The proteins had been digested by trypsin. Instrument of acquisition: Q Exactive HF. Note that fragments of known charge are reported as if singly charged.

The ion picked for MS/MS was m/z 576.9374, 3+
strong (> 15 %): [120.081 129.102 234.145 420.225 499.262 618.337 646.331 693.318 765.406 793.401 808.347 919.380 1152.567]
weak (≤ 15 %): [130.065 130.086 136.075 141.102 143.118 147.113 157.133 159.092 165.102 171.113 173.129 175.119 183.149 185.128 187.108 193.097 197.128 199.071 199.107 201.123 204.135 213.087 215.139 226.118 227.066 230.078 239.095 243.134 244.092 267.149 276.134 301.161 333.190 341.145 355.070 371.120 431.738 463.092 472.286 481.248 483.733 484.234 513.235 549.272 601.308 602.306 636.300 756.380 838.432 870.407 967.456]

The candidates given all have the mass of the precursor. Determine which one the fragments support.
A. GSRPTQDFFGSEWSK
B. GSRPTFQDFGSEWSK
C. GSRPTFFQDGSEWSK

Selected: C, GSRPTFFQDGSEWSK. Series b and y, matched ions: 8 for A, 9 for B and 11 for C.

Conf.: near certain
Identified fragments:
147.113: y1
234.145: y2
420.225: y3
549.272: y4
636.300: y5
693.318: y6
808.347: y7
301.161: b3
499.262: b5
646.331: b6
793.401: b7
129.102: y1-H2O
130.086: y1-NH3
919.380: y8-NH3
481.248: b5-H2O
618.337: a6
765.406: a7
171.113: int PT-CO
199.107: int PT
244.092: int QD
276.134: int FQ
120.081: imm. F
159.092: imm. W